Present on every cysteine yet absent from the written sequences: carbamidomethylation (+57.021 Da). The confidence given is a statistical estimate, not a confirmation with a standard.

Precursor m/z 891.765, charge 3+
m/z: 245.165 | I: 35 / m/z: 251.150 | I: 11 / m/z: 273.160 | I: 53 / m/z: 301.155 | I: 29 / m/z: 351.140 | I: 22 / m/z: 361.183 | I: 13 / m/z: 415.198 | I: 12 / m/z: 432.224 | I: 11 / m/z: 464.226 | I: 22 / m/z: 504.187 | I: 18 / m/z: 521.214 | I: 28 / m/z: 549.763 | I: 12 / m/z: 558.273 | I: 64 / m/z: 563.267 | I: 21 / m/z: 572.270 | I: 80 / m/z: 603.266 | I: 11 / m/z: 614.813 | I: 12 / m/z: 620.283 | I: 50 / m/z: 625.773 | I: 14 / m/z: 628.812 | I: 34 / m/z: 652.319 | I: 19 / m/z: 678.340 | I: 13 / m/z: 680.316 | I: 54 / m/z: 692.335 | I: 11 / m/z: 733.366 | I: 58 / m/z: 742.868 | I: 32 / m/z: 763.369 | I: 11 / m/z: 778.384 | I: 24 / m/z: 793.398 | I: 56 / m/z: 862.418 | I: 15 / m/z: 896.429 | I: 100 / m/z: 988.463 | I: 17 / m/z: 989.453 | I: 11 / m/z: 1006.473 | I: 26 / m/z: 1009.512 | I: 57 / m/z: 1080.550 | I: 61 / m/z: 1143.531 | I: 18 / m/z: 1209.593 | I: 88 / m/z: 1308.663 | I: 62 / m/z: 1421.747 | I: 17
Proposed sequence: AFVNQ(deam)HLCGSHLVEALYLVCGER (possible, 55%); AFVNQHLCGSHLVEALYLVCGER isolated at M+1 (unlikely, 35%); AFVN(deam)QHLCGSHLVEALYLVCGER (unlikely, 10%)
Observed mass: 2672.273 Da
Fragment matches under the best match:
251.150,internal HL
361.183,y(3)
415.198,b(4)-NH3
432.224,b(4)
504.187,y(4)-NH3
521.214,y(4)
620.283,y(5)
680.316,b(6)-H2O
733.366,y(6)
793.398,b(7)-H2O
896.429,y(7)
1009.512,y(8)
1080.550,y(9)
1209.593,y(10)
1308.663,y(11)
1421.747,y(12)

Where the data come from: Origin (species): Homo sapiens. Recorded for this sample: strain: primary adipose-derived stem cells; medium: StemPro E8 serum- and albumin-free medium; time: 24 h preconditioning; method: nanoUPLC C18 reversed phase, Q Exactive Plus, positive mode, label-free. Fragmentation by HCD.